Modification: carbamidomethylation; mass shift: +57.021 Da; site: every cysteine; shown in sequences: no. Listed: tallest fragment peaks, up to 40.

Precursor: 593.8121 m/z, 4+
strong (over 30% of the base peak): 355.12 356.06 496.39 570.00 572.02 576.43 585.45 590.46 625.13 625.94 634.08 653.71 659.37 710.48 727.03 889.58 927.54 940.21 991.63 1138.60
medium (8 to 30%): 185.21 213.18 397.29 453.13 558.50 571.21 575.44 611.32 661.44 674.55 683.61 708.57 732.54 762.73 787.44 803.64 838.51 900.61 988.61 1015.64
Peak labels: y5 at 590.46, y6 at 661.44, y7 at 732.54, y10 at 991.63, y10(2+) at 496.39, y11 at 1138.60, y11(2+) at 570.00, y12(2+) at 634.08, y13(2+) at 683.61, y14(2+) at 727.03, y15(2+) at 762.73, y18(2+) at 940.21, y19(2+) at 988.61, y19(3+) at 659.37, b2 at 213.18, b4 at 397.29, y13-H2O(2+) at 674.55, a2 at 185.21
Proposed peptide: LVLAPPEEASVQFGSDAAGMVKR
How sure: firm, 99%
PTMs: none; Theoretical neutral mass: 2371.2206 Da; Error: -0.5 ppm; Explained intensity: 48%; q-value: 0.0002

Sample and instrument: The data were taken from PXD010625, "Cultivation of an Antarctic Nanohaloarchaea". Conditions of this sample: run type: fraction series; organism: Candidatus Nanohaloarchaeum antarcticus with Halorubrum lacusprofundi (enrichment co-culture); material: cells (whole cell protein extract); extract: SDS-PAGE gel slice, in-gel trypsin digest; fraction: gel slice 95-175 kDa. Proteolytic enzyme: trypsin. The peptides were measured on Orbitrap Fusion Lumos. MS2 resolution: low (0.5 m/z tolerance).